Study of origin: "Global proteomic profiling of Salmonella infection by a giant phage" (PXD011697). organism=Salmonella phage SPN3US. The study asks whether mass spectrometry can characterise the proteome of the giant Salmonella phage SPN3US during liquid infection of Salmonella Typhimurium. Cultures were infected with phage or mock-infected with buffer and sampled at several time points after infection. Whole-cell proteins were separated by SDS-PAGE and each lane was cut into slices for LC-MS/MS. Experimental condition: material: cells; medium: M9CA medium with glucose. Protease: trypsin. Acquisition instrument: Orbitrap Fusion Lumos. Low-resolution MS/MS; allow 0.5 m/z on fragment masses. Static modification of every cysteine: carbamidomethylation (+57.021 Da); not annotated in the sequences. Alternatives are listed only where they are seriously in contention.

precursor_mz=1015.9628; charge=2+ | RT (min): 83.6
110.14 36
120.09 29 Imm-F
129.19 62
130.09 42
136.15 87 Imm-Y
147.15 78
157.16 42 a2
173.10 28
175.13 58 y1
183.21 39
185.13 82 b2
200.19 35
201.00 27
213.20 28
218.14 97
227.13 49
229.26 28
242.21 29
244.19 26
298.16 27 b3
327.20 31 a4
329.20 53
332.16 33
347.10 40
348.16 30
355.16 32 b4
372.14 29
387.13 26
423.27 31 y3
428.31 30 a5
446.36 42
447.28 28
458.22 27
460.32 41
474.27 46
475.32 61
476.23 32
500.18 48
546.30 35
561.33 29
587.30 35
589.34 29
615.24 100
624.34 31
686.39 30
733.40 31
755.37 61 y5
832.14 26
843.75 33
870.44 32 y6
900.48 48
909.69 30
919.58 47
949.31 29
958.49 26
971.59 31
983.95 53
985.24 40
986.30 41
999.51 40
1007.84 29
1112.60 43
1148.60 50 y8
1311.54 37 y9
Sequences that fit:
#1 IALGTTYYYDDNW[Dioxidation]TFR, fairly high
Modifications: dioxidation on W13
Molecular formula: C94H127N21O30
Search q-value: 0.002
Neutral mass: 2029.911 Da